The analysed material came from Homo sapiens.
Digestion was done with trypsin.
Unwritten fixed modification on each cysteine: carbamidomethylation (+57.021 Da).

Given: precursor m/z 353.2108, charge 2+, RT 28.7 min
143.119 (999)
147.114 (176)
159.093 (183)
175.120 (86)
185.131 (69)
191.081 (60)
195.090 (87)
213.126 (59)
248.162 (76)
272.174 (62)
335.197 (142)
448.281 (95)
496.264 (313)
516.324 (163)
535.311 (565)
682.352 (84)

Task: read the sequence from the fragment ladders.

For the precursor at m/z 353.2108 in charge state 2+, the neutral mass is 704.407 Da.

The y-ion series, read from the C-terminus, with a start of 19.018 (water plus a proton):
y1 147.114: +128.096 = K
y2 248.162: +101.048 = T
y3 335.197: +87.035 = S
y4 448.281: +113.084 = L/I
y5 535.311: +87.030 = S
Subtract the last y ion from the whole peptide (MH+): 170.10 = tentatively A + V, or G + L/I, order unknown

Putting the steps together: [170.10]SLSTK. This is not a full sequence. L is written for L/I.

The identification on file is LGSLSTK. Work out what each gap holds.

LG weighs 170.106, for the gap of 170.10.
Calculated mass 704.407 Da; observed 704.407 Da.

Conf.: confident
Fragment ions:
a2+ 143.119
y5+ 535.311
y1+ 147.114
y3+ 335.197
y4+ 448.281
y2+ 248.162